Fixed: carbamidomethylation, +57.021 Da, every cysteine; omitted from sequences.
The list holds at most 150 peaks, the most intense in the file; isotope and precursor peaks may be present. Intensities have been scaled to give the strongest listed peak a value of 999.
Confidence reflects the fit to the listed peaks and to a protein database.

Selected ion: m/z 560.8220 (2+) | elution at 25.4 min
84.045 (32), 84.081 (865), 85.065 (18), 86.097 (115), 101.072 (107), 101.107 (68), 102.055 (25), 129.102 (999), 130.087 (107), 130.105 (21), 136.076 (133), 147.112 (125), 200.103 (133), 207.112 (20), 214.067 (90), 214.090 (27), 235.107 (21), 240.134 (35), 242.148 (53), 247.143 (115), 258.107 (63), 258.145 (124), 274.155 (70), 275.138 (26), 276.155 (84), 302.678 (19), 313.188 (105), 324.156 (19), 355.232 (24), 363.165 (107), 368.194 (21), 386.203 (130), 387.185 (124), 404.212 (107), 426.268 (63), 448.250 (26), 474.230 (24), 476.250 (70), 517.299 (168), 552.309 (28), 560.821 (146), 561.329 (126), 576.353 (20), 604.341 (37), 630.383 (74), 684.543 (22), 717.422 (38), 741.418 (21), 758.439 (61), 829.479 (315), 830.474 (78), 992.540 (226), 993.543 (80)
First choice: KYAQIIQEK
Conf.: high, 99%
Modifications: none
Theoretical neutral mass: 1119.6288 Da
Intensity explained: 90%
Bonds covered: 8 of 8
From protein: Myosin motor domain-containing protein (DPMN_026642, A0A9D4RDQ0)
Observed mass: 1119.629 Da
Fragment assignments:
84.05 → immonium E-H2O
84.08 → immonium K-NH3
86.10 → immonium L/I
101.07 → immonium Q
101.11 → a1+
102.06 → immonium E
129.10 → y1-H2O+
130.09 → y1-NH3+
130.11 → y1-H2O+ isotope
136.08 → immonium Y
147.11 → y1+
200.10 → internal-AQ
207.11 → internal-YA-CO
235.11 → internal-YA
242.15 → internal-QI
258.11 → internal-QE
258.15 → y2-H2O+
274.16 → b2-H2O+
275.14 → b2-NH3+
276.16 → y2+
302.68 → b5++
313.19 → internal-AQI
355.23 → internal-QII
363.17 → internal-YAQ
386.20 → y3-H2O+
387.19 → y3-NH3+
404.21 → y3+
426.27 → internal-AQII
474.23 → b4-NH3+
476.25 → internal-YAQI
517.30 → y4+
552.31 → precursor-NH3++
560.82 → precursor++
576.35 → a5+
604.34 → b5+
630.38 → y5+
717.42 → b6+
741.42 → y6-NH3+
758.44 → y6+
829.48 → y7+
992.54 → y8+
993.54 → y8+ isotope

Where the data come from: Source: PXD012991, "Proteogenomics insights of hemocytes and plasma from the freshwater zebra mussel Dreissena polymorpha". This sample is of Dreissena polymorpha origin. Cleavage enzyme: trypsin. Mass spectrometer: Q Exactive.